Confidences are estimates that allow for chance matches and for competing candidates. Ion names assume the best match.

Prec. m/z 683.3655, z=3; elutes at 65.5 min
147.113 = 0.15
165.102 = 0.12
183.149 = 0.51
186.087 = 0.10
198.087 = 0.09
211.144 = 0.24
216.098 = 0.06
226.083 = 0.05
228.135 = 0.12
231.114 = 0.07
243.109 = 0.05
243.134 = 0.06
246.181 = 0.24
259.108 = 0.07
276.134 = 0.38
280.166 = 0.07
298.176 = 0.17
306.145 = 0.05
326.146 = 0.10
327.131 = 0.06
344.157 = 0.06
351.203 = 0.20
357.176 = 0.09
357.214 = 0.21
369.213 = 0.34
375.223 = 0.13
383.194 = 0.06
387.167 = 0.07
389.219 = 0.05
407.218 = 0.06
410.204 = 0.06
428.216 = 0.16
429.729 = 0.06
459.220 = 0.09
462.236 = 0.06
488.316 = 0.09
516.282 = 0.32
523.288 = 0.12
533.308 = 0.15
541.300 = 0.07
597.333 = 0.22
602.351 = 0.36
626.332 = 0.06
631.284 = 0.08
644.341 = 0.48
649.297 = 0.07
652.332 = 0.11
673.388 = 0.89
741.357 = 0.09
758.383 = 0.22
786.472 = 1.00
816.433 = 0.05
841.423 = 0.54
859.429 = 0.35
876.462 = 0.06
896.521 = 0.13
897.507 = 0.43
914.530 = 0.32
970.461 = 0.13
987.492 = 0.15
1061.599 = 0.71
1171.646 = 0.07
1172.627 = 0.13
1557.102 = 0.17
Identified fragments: 147.113 (y1 +K), 246.181 (y2 +V), 375.223 (y3 +E), 602.351 (y5 +NL), 673.388 (y6 +A), 786.472 (y7 +L), 914.530 (y8 +Q), 1061.599 (y9 +F), 211.144 (b2 +PI), 298.176 (b3 +S), 369.213 (b4 +A), 516.282 (b5 +F), 644.341 (b6 +Q), 758.383 (b7 +N), 859.429 (b8 +T), 987.492 (b9 +Q), 357.214 (y3-H2O), 896.521 (y8-H2O), 897.507 (y8-NH3), 1171.646 (y10-H2O), 1172.627 (y10-NH3), 280.166 (b3-H2O), 351.203 (b4-H2O), 626.332 (b6-H2O), 741.357 (b7-NH3), 841.423 (b8-H2O), 970.461 (b9-NH3), 183.149 (a2), 186.087 (internal AN), 198.087 (internal NT-H2O), 216.098 (internal NT), 228.135 (internal NL), 243.109 (internal QN), 243.134 (internal LE), 276.134 (internal FQ), 306.145 (internal SAF), 326.146 (internal QNT-H2O), 344.157 (internal QNT), 357.176 (internal NLE), 389.219 (internal FQL), 428.216 (internal ANLE)
Proposed peptide: PISAFQNTQFQLANLEVK, probability 0.99
Modifications: none | Elemental formula: C93H146N24O28 | Calculated mass: 2047.0738 Da | Bond coverage: 15 of 17 | Protein match: Cyclohex-1-ene-1-carbonyl-CoA dehydrogenase (bcd, A0A0B7GY05)

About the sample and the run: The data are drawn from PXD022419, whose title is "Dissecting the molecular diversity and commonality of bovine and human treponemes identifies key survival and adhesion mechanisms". Recorded for this sample: organism: Treponema phagedenis; material: cell pellet. Proteolysis was carried out with trypsin. Data were collected on Q Exactive.